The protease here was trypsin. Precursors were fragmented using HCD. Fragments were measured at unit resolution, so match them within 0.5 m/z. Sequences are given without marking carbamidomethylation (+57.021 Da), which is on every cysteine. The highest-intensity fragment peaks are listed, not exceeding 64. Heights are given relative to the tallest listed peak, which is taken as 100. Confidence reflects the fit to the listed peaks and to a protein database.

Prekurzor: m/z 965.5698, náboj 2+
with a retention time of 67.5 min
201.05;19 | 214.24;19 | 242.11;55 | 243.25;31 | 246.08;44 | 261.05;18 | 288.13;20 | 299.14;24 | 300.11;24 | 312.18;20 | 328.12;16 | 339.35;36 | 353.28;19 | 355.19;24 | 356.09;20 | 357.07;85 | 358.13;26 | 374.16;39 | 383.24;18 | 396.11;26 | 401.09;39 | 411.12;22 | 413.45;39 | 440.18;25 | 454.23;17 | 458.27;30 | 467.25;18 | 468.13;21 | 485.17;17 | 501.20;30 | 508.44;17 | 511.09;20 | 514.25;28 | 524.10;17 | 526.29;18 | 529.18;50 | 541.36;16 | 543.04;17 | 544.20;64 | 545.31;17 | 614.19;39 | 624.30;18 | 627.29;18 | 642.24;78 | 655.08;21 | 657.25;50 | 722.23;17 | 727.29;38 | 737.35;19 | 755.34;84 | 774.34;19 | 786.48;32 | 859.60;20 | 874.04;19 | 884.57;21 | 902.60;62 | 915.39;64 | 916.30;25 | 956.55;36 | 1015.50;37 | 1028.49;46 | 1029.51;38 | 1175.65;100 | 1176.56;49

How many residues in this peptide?
It contains 17 residues.

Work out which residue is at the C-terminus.
Lysine, written K.

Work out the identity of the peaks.
- 246.08: y2
- 374.16: y3
- 544.20: y5
- 657.25: y6
- 786.48: y7
- 915.39: y8
- 1028.49: y9
- 1175.65: y10
- 242.11: b2
- 357.07: b3
- 529.18: b5
- 642.24: b6
- 755.34: b7
- 1015.50: b9
- 508.44: b9^2
- 526.29: y5-H2O
- 440.18: b4-H2O
- 511.09: b5-H2O
- 624.30: b6-H2O
- 737.35: b7-H2O
- 501.20: a5
- 458.27: y8^2 or b4
- 956.55: p-H2O^2
- 358.13: b3 iso1
- 545.31: y5 iso1
- 916.30: y8 iso1
- 1029.51: y9 iso1
- 1176.56: y10 iso1

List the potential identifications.
KLDTALLFLEELGLQVK
Probability: 99%

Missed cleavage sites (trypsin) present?
1 (after K1).

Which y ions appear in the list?
y2, y3, y5, y6, y7, y8, y9 and y10.

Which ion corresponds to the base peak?
Ion: y10. m/z: 1175.65. Corresponds to the last 10 residues (FLEELGLQVK), charge 1+.